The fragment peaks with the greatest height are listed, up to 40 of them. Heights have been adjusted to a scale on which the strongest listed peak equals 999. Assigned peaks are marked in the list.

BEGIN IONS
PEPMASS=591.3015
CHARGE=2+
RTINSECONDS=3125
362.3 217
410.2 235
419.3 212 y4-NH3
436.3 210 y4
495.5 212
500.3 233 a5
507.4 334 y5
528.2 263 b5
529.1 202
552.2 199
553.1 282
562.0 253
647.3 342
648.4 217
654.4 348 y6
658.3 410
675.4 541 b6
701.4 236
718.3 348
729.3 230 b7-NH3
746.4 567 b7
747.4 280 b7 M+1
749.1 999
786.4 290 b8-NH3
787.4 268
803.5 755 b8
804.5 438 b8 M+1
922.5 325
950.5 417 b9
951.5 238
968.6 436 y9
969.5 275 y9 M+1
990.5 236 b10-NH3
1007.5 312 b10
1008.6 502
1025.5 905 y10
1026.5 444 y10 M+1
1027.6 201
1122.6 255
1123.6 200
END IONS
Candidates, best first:
1. RGGAWFAGFGR	99%
Formula: C55H76N18O12 | Precursor mass error: -0.5 ppm | Share of listed intensity explained: 56% | Bonds covered: 8 of 10 | Source protein: NADH:ubiquinone oxidoreductase core subunit V1 (NDUFV1, A0A8V0ZN13) | Protein positions: 253-263 | Protein's organism: Gallus gallus | Neutral mass: 1180.588 Da | Stretches of unproven order: G3-W5

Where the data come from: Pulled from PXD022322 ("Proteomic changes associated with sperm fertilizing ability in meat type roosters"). The biological material was derived from Gallus gallus. Experimental condition: material: spermatozoa. Enzyme used for proteolysis: trypsin. Recorded on LTQ Orbitrap Velos. Low-resolution MS/MS; allow 0.5 m/z on fragment masses.